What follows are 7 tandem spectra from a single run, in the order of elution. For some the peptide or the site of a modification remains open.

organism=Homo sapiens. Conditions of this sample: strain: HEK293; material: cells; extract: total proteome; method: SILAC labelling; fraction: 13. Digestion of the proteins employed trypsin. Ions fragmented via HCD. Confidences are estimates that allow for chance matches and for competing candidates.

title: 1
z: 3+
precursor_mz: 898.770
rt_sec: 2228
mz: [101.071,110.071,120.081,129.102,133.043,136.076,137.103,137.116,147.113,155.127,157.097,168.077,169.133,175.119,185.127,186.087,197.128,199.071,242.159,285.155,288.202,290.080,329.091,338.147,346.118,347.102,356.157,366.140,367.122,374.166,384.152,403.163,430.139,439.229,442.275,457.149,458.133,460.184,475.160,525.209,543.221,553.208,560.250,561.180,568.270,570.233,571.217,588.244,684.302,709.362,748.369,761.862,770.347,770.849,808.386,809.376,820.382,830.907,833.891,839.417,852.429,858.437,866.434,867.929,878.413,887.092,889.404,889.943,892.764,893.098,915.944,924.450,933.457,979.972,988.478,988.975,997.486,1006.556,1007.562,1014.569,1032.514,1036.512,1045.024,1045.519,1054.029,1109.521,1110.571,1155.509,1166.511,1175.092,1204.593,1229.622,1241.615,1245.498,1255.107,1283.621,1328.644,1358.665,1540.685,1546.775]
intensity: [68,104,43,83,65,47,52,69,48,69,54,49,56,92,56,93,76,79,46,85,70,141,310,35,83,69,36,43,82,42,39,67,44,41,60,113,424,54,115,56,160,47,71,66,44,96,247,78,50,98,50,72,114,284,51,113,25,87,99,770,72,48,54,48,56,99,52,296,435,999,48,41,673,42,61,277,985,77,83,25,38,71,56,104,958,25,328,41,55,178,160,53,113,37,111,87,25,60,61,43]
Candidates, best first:
- QGC(+57.02)EIIQSTPYGRPANISGSTSSQR (prob. 99%)
PTMs: carbamidomethylation on C3
Explained peaks: 893.098 [p-NH3+++]; 997.486 [y19++]; 1054.029 [y20++]; 839.417 [y16++]; 933.457 [y18++]; 892.764 [p-H2O+++]; 458.133 [b4-NH3+]; 1110.571 [y21++]; 329.091 [b3-NH3+]; 889.943 [y17++]; 988.975 [y19-NH3++]; 571.217 [b5-NH3+]; 1175.092 [y22++]; 1204.593 [y12+]; 290.080 [internal-C(+57.02)E]; 475.160 [b4+]; 809.376 [y8+]; 457.149 [b4-H2O+]; 1255.107 [y23++]; 1045.519 [y20-NH3++]; 709.362 [y14++]; 570.233 [b5-H2O+]; 186.087 [b2+]; 175.119 [y1+]; 830.907 [y16-NH3++]; 1283.621 [y24++]; 346.118 [b3+]; 588.244 [b5+]; 560.250 [a5+]; 347.102 [internal-GC(+57.02)E]; 101.071 [a1+]; 403.163 [internal-C(+57.02)EI]; 133.043 [immonium C(cam)]; 988.478 [y19-H2O++]; 1045.024 [y20-H2O++]; 878.413 [b16-NH3++]; 460.184 [internal-GC(+57.02)EI]; 684.302 [b6-NH3+]; 168.077 [b2-H2O+]; 136.076 [immonium Y]; 924.450 [y18-H2O++]; 1109.521 [b21++]

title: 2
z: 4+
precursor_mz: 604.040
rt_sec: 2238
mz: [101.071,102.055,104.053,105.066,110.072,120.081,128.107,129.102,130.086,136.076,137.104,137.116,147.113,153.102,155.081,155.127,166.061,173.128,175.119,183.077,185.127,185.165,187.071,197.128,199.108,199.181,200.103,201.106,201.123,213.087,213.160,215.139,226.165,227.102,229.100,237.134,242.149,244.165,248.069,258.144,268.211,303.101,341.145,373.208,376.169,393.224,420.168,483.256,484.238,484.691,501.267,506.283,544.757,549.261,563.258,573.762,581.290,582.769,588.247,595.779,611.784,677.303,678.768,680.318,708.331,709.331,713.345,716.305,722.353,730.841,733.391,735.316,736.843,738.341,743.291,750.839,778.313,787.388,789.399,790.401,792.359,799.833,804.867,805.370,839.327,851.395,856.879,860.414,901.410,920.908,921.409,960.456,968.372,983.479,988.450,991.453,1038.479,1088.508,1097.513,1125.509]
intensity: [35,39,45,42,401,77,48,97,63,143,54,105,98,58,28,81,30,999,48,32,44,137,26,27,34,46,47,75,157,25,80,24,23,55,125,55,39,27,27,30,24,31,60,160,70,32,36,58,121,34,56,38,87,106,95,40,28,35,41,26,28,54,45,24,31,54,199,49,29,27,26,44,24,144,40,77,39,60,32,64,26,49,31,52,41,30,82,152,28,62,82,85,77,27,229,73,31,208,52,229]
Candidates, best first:
- SLSC(+57.02)ASSREPLHPMFPDQPEK (prob. 90%)
PTMs: carbamidomethylation on C4
Explained peaks: 173.128 [a2+]; 110.072 [immonium H]; 1125.509 [b20-NH3++]; 1088.508 [y9+]; 713.345 [y6+]; 373.208 [y3+]; 201.123 [b2+]; 860.414 [y7+]; 738.341 [y19+++]; 229.100 [internal-PM]; 484.238 [y4-NH3+]; 147.113 [y1+]; 129.102 [y1-H2O+]; 544.757 [y9++]; 120.081 [immonium F]; 201.106 [internal-PM-CO]; 991.453 [y8+]; 376.169 [internal-PMF]; 130.086 [y1-NH3+]; 341.145 [internal-PDQ]; 483.256 [y4-H2O+]; 501.267 [y4+]; 227.102 [internal-EP]; 709.331 [y18+++]; 716.305 [internal-PMFPDQ]; 104.053 [immonium M]; 588.247 [b6-H2O+]; 102.055 [immonium E]; 101.071 [immonium Q]; 199.108 [internal-EP-CO]; 258.144 [y2-H2O+]; 248.069 [internal-SC(+57.02)]; 983.479 [y17++]; 213.087 [internal-PD]

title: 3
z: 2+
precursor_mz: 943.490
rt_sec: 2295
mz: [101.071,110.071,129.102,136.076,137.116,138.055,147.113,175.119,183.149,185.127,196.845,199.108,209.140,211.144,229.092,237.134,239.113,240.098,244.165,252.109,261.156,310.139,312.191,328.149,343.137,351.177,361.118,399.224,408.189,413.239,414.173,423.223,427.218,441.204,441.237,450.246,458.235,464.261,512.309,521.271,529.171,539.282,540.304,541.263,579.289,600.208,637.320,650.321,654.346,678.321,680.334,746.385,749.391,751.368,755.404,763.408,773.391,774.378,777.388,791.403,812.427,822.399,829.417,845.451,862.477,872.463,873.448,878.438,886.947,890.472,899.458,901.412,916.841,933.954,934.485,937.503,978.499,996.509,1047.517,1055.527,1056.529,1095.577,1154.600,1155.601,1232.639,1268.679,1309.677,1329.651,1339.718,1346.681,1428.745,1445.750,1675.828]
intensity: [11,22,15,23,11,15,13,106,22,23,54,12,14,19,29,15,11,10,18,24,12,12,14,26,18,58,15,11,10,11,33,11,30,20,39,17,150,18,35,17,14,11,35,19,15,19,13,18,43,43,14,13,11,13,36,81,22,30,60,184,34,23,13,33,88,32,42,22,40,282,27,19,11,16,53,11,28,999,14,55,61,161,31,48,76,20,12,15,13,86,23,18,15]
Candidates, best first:
- LPTEVNHVPSGPSIPADR (prob. 99%)
PTMs: none
Explained peaks: 996.509 [y10+]; 890.472 [b8+]; 791.403 [b7+]; 1095.577 [y11+]; 458.235 [y4+]; 175.119 [y1+]; 862.477 [a8+]; 1346.681 [y13+]; 763.408 [b15++]; 1232.639 [y12+]; 351.177 [internal-VNH]; 934.485 [p-H2O++]; 678.321 [internal-PTEVNH]; 654.346 [b6+]; 873.448 [b8-NH3+]; 886.947 [y17++]; 441.237 [b4+]; 755.404 [y7+]; 540.304 [b5+]; 512.309 [a5+]; 812.427 [y8+]; 872.463 [b8-H2O+]; 427.218 [internal-PTEV]; 774.378 [b7-NH3+]; 978.499 [y10-H2O+]; 899.458 [y9+]; 328.149 [internal-PTE]; 252.109 [internal-NH]; 1428.745 [b14+]; 773.391 [b7-H2O+]; 110.071 [immonium H]; 878.438 [y17-NH3++]; 183.149 [a2+]; 441.204 [y4-NH3+]; 541.263 [internal-PTEVN]; 211.144 [b2+]; 1445.750 [y14+]; 450.246 [internal-VNHV]; 237.134 [internal-HV]; 1675.828 [y16+]; 1329.651 [y13-NH3+]; 312.191 [b3+]; 209.140 [internal-HV-CO]; 829.417 [y16-H2O++]; 637.320 [b6-NH3+]; 310.139 [internal-PTE-H2O]; 199.108 [internal-PT]; 423.223 [b4-H2O+]; 539.282 [y11-H2O++]; 413.239 [a4+]

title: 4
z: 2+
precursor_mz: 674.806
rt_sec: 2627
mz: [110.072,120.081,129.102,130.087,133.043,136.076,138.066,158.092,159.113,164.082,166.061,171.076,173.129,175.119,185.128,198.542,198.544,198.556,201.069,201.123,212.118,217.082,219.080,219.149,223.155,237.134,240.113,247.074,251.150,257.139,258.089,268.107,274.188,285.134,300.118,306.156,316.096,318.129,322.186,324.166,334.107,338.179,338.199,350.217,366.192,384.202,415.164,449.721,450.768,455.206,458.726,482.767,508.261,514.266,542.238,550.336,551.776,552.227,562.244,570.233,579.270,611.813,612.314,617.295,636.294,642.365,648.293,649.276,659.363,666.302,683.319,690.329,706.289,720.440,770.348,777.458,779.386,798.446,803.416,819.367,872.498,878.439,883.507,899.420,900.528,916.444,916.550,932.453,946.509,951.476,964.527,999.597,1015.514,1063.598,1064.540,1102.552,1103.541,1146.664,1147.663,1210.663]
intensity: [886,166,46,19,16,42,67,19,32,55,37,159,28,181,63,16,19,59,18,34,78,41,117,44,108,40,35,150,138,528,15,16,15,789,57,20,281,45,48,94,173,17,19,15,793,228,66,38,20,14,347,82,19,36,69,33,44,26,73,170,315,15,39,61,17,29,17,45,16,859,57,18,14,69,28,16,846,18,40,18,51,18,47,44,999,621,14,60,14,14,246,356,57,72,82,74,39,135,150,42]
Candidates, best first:
- N(+0.98)MSVHLSPC(+57.02)FR (prob. 90%)
PTMs: deamidation on N1 and carbamidomethylation on C9
Explained peaks: 110.072 [immonium H]; 666.302 [y5+]; 779.386 [y6+]; 916.444 [y7+]; 458.726 [y7++]; 579.270 [y4+]; 316.096 [b3-H2O+]; 175.119 [y1+]; 334.107 [b3+]; 570.233 [b5+]; 120.081 [immonium F]; 247.074 [b2+]; 251.150 [internal-HL]; 219.080 [a2+]; 223.155 [internal-HL-CO]; 324.166 [internal-SVH]; 1102.552 [y9+]; 562.244 [y4-NH3+]; 542.238 [a5+]; 415.164 [b4-H2O+]; 617.295 [y10++]; 683.319 [b6+]; 1015.514 [y8+]; 322.186 [y2+]; 649.276 [y5-NH3+]; 899.420 [y7-NH3+]; 551.776 [y9++]; 237.134 [internal-VH]; 449.721 [y7-H2O++]; 201.123 [internal-LS]; 173.129 [internal-LS-CO]; 770.348 [b7+]; 552.227 [b5-H2O+]; 306.156 [internal-SVH-H2O]; 158.092 [y1-NH3+]; 508.261 [y8++]; 648.293 [y5-H2O+]; 338.179 [internal-HLS]; 133.043 [immonium C(cam)]; 258.089 [internal-PC(+57.02)]; 350.217 [internal-VHL]; 455.206 [internal-MSVH]

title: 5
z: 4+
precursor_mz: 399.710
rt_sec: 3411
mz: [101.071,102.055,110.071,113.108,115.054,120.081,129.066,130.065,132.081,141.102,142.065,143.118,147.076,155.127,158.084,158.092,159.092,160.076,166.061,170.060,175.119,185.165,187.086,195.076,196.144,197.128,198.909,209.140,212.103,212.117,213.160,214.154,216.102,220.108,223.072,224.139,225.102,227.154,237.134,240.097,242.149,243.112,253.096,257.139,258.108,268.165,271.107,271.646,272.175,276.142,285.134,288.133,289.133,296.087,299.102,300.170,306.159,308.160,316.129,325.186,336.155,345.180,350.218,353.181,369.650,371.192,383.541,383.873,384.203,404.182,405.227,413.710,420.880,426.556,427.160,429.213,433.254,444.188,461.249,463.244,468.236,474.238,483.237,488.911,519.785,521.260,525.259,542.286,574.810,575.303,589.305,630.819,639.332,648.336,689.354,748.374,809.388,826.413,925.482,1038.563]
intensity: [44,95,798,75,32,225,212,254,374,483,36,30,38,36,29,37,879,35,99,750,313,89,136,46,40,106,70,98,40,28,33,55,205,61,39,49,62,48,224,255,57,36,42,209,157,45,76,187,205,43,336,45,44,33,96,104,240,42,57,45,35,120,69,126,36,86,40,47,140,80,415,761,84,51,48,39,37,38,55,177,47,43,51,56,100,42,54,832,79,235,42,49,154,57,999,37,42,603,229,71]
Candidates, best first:
- LWEQLVHFHVMR as its M+1 isotope (prob. 60%)
- LWEQ(+0.98)LVHFHVMR (prob. 30%)
The 1 Da shift has two readings: isotope or deamidation.
Explained peaks for the leading candidate: 689.354 [y5+]; 159.092 [immonium W]; 542.286 [y4+]; 110.071 [immonium H]; 413.710 [y6++]; 826.413 [y6+]; 405.227 [y3+]; 285.134 [internal-HF]; 175.119 [y1+]; 240.097 [internal-EQ-H2O]; 306.159 [y2+]; 575.303 [y9-NH3++]; 925.482 [y7+]; 120.081 [immonium F]; 237.134 [internal-VH]; 257.139 [internal-HF-CO]; 272.175 [a2+]; 271.646 [y4++]; 463.244 [y7++]; 258.108 [internal-EQ]; 639.332 [y10-H2O++]; 384.203 [internal-VHF]; 345.180 [y5++]; 300.170 [b2+]; 519.785 [y8++]; 209.140 [internal-VH-CO]; 102.055 [immonium E]; 185.165 [internal-LV-CO]; 371.192 [y11++++]; 1038.563 [y8+]; 350.218 [internal-LVH]; 242.149 [internal-QL]; 316.129 [internal-WE]; 648.336 [y10++]; 214.154 [internal-QL-CO]; 525.259 [y4-NH3+]; 288.133 [internal-WE-CO]; 289.133 [y2-NH3+]; 101.071 [immonium Q]; 276.142 [y6+++]; 521.260 [internal-VHFH]; 809.388 [y6-NH3+]; 429.213 [b3+]; 444.188 [internal-WEQ]; 158.092 [y1-NH3+]; 213.160 [internal-LV]

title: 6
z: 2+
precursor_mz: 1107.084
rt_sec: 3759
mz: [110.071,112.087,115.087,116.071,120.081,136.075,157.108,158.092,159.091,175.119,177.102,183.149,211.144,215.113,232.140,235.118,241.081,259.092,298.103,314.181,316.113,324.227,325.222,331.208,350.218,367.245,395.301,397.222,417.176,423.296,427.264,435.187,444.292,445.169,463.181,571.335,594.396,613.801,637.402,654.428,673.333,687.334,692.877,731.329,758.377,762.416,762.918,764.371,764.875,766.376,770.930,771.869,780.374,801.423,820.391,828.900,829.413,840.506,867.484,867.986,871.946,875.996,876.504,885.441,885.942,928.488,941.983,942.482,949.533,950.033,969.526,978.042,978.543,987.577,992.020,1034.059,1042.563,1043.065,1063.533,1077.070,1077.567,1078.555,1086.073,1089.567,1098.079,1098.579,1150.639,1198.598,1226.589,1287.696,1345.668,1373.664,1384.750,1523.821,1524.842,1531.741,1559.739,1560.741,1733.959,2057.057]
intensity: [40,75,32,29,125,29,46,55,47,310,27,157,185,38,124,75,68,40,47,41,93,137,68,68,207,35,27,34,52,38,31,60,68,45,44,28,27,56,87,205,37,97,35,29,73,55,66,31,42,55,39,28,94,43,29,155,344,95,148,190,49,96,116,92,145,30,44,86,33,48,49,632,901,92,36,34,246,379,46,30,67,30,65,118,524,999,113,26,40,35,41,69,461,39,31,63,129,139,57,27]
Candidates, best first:
- EEGFPIRPHYFWPLLVGR (prob. 99%)
PTMs: none
Explained peaks: 1098.579 [p-NH3++]; 978.543 [y16++ isotope]; 978.042 [y16++]; 1098.079 [p-H2O++]; 1384.750 [y11+]; 1043.065 [y17++ isotope]; 829.413 [b7+]; 175.119 [y1+]; 1042.563 [y17++]; 654.428 [y6+]; 867.986 [y14-NH3++ isotope]; 211.144 [internal-PI]; 183.149 [internal-PI-CO]; 828.900 [b13++]; 867.484 [y14-NH3++]; 885.942 [b14++ isotope]; 1560.741 [b12+ isotope]; 324.227 [internal-PLL]; 1559.739 [b12+]; 120.081 [immonium F]; 232.140 [y2+]; 876.504 [y14++ isotope]; 1150.639 [y9+]; 687.334 [b11++]; 875.996 [y14++]; 840.506 [y7+]; 780.374 [b12++]; 316.113 [b3+]; 885.441 [b14++]; 987.577 [y8+]; 637.402 [y6-NH3+]; 942.482 [b15++ isotope]; 112.087 [immonium R-NH3]; 235.118 [internal-PH]; 1373.664 [b11+]; 241.081 [b2-H2O+]; 331.208 [y3+]; 444.292 [y4+]; 762.918 [y12-NH3++ isotope]; 1531.741 [a12+]; 435.187 [a4+]; 1733.959 [y14-NH3+]; 613.801 [b10++]; 158.092 [y1-NH3+]; 762.416 [y12-NH3++]; 969.526 [y16-NH3++]; 950.033 [y15++ isotope]; 159.091 [immonium W]; 298.103 [b3-H2O+]; 1063.533 [b9+]; 157.108 [y1-H2O+]; 445.169 [b4-H2O+]; 941.983 [b15++]; 463.181 [b4+]; 801.423 [a7+]; 314.181 [y3-NH3+]; 1345.668 [a11+]; 1226.589 [b10+]; 110.071 [immonium H]; 259.092 [b2+]; 770.930 [y12++]; 1523.821 [y12-NH3+]; 423.296 [internal-PLLV]; 215.113 [y2-NH3+]; 367.245 [internal-PIR]; 692.877 [y11++]; 1287.696 [y10+]; 397.222 [internal-WPL]; 1034.059 [y17-NH3++]; 949.533 [y15++]; 427.264 [y4-NH3+]; 136.075 [immonium Y]; 820.391 [b13-NH3++]; 731.329 [internal-PHYFW]; 1198.598 [a10+]

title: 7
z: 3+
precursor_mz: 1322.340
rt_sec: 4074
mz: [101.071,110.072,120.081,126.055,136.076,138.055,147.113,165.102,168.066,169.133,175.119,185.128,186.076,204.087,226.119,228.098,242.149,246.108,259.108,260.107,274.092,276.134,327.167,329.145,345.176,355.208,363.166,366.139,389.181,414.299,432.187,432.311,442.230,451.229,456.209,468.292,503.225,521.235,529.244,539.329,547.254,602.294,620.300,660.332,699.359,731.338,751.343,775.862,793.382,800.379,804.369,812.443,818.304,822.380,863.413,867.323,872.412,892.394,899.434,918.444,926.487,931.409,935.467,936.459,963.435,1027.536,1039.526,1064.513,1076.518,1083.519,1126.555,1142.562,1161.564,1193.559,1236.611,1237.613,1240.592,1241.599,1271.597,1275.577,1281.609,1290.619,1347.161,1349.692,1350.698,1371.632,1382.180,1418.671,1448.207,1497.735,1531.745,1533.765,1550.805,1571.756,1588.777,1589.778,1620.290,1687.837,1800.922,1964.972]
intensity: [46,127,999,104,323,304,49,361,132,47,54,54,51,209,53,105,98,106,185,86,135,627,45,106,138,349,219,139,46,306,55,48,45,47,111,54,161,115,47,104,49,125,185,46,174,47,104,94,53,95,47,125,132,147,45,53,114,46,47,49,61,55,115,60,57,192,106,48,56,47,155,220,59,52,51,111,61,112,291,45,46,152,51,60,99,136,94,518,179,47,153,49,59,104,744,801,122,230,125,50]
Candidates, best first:
- (+42.01)-TDLRFQSAAIGALQEASEAYLVGLFEDTNLC(+57.02)AIHAK (prob. 90%)
PTMs: acetylation on the N-terminus and carbamidomethylation on C31
Explained peaks: 120.081 [immonium F]; 1589.778 [y14+ isotope]; 1588.777 [y14+]; 1418.671 [y12+]; 355.208 [y3+]; 136.076 [immonium Y]; 1271.597 [y11+]; 1687.837 [y15+]; 1142.562 [y10+]; 363.166 [internal-FQS]; 1027.536 [y9+]; 699.359 [y6+]; 1531.745 [y13+]; 110.072 [immonium H]; 812.443 [y7+]; 1800.922 [y16+]; 329.145 [internal-QEA]; 539.329 [y5+]; 1571.756 [y14-NH3+]; 242.149 [internal-AIG]; 1382.180 [y25++]; 926.487 [y8+]; 1161.564 [y21++]; 468.292 [y4+]; 147.113 [y1+]; 101.071 [immonium Q]; 1281.609 [y23-NH3++]; 442.230 [internal-ALQE]